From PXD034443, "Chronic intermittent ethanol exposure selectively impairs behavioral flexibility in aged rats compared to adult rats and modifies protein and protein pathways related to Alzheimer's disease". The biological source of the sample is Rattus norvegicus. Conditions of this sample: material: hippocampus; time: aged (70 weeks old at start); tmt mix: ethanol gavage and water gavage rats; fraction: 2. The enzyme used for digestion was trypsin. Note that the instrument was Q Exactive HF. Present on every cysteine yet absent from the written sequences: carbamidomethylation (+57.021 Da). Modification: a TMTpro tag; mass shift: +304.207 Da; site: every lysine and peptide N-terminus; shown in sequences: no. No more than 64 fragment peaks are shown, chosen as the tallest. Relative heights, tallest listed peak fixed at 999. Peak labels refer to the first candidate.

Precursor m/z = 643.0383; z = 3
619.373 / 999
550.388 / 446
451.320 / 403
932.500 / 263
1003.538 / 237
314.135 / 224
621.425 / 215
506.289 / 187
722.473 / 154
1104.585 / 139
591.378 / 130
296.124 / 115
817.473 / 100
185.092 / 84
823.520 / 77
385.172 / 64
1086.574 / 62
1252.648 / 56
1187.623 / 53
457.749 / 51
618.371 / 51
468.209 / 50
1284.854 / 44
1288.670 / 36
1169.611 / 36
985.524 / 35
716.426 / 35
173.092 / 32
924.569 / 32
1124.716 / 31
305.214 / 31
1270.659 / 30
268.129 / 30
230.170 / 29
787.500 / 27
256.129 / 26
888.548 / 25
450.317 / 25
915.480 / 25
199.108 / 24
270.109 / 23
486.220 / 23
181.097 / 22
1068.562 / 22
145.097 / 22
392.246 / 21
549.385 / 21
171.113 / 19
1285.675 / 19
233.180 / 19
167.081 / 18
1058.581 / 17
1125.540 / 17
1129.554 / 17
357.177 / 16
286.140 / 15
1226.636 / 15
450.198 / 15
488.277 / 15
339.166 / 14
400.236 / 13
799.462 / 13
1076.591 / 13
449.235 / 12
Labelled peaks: 451.320 is y_1+ +K, 550.388 is y_2+ +V, 621.425 is y_3+ +A, 722.473 is y_4+ +T, 823.520 is y_5+ +T, 924.569 is y_6+ +T, 392.246 is b_1+ +S, 506.289 is b_2+ +N, 619.373 is b_3+ +L, 716.426 is b_4+ +P, 817.473 is b_5+ +T, 932.500 is b_6+ +D, 1003.538 is b_7+ +A, 1104.585 is b_8+ +T, 488.277 is b_2-H2O+, 799.462 is b_5-H2O+, 915.480 is b_6-NH3+, 985.524 is b_7-H2O+, 1086.574 is b_8-H2O+, 1187.623 is b_9-H2O+, 1288.670 is b_10-H2O+, 591.378 is a_3+, 1076.591 is a_8+, 145.097 is int AT-CO, 171.113 is int AV, 173.092 is int AT, 181.097 is int PT-H2O, 199.108 is int PT, 296.124 is int PTD-H2O, 314.135 is int PTD, 385.172 is int PTDA, 486.220 is int PTDAT, 305.214 is whole tag
Possible peptides:
  SNLPTDATTTAVK - high, 99%
Modified residues: only the fixed ones | Calculated monoisotopic mass: 1926.0919 Da | Neutral mass: 1926.093 Da | Residues whose order the peaks leave open: none